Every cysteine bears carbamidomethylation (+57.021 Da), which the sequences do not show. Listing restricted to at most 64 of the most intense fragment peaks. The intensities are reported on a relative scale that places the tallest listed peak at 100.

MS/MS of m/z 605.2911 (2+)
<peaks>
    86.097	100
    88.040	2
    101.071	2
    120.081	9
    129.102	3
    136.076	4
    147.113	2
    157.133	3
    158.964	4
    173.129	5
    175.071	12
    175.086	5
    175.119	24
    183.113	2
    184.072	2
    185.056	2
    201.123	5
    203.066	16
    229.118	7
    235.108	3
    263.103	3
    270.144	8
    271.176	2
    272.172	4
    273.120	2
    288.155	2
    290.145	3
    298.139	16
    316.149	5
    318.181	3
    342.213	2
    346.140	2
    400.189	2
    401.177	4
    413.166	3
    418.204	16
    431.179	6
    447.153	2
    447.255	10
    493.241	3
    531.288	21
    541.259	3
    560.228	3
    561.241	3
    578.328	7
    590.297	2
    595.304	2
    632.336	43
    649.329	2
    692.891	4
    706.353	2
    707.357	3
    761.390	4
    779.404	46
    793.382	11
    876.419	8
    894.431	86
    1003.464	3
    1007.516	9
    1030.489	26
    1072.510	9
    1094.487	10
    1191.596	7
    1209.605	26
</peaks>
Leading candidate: DSIDFTIQDR [99%]
Molecular formula: C51H80N14O20; Monoisotopic mass: 1208.5673 Da; Precursor mass error: +0.3 ppm; Explained intensity: 72%; Organism: Candidatus Nitrosocaldus; Neutral mass: 1208.568 Da; Stretches of unproven order: D1-S2
Peak annotations:
<peaks>
    86.097	100 immonium L/I
    88.040	2 a1
    101.071	2 immonium Q
    120.081	9 immonium F
    129.102	3 n/a
    136.076	4 n/a
    147.113	2 n/a
    157.133	3 n/a
    158.964	4 n/a
    173.129	5 internal-SI-CO
    175.071	12 a2
    175.086	5 n/a
    175.119	24 y1
    183.113	2 internal-SI-H2O
    184.072	2 n/a
    185.056	2 b2-H2O
    201.123	5 internal-SI
    203.066	16 b2
    229.118	7 internal-ID
    235.108	3 internal-DF-CO
    263.103	3 internal-DF
    270.144	8 n/a
    271.176	2 n/a
    272.172	4 n/a
    273.120	2 y2-NH3
    288.155	2 a3
    290.145	3 y2
    298.139	16 b3-H2O
    316.149	5 b3
    318.181	3 n/a
    342.213	2 n/a
    346.140	2 n/a
    400.189	2 y3-H2O
    401.177	4 y3-NH3
    413.166	3 b4-H2O
    418.204	16 y3
    431.179	6 b4
    447.153	2 n/a
    447.255	10 n/a
    493.241	3 n/a
    531.288	21 y4
    541.259	3 n/a
    560.228	3 n/a
    561.241	3 n/a
    578.328	7 n/a
    590.297	2 n/a
    595.304	2 n/a
    632.336	43 y5
    649.329	2 n/a
    692.891	4 n/a
    706.353	2 n/a
    707.357	3 n/a
    761.390	4 y6-H2O
    779.404	46 y6
    793.382	11 n/a
    876.419	8 y7-H2O
    894.431	86 y7
    1003.464	3 n/a
    1007.516	9 y8
    1030.489	26 n/a
    1072.510	9 n/a
    1094.487	10 n/a
    1191.596	7 n/a
    1209.605	26 n/a
</peaks>

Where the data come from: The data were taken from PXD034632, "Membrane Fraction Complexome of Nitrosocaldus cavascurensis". The sample comes from Candidatus Nitrosocaldus cavascurensis. Sample details: material: cell membrane fraction; medium: freshwater medium with 1 mM ammonium chloride and 1 mM pyruvate; setting: bioreactor batch culture at 68 °C, pH 7.0; extract: n-dodecyl-beta-D-maltoside solubilized membrane proteins, blue-native PAGE gel bands. Protease used: trypsin. Spectrometer: Q Exactive HF. Multiply charged fragments may be listed at their singly charged m/z, since the data were charge-deconvoluted.